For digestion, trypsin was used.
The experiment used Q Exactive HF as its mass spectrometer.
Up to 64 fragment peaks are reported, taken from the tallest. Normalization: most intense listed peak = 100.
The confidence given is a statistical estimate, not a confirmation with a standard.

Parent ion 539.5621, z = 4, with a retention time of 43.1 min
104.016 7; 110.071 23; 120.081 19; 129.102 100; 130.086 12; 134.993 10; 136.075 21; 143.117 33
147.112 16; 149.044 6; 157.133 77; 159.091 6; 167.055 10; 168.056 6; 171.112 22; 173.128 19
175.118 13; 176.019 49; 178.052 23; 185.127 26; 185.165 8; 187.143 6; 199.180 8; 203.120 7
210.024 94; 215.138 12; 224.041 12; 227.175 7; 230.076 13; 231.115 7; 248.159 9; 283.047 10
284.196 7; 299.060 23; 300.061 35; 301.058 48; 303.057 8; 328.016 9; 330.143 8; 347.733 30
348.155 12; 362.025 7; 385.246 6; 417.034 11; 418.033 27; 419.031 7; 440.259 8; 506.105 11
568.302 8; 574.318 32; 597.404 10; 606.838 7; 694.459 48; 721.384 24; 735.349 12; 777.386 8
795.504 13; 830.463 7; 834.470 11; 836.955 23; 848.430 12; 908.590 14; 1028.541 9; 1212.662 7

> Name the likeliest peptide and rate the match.
ALAVKPSYIALGHIFPTQTK, probability 85%; alternatively AIAVKPSYIALGHIFPTQTK, probability 15%
The sequence fits with Ile and with Leu.

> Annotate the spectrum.
147.11	y1
248.16	y2
574.32	y5
721.38	y6
834.47	y7
1028.54	y9
1212.66	y11
606.84	y11²⁺
836.96	y15²⁺
185.13	b2
830.46	b8
129.10	y1-H2O
130.09	y1-NH3
157.13	a2
284.20	internal-LAV
330.14	internal-PSY-H2O
348.16	internal-PSY
110.07	immonium H
120.08	immonium F
136.08	immonium Y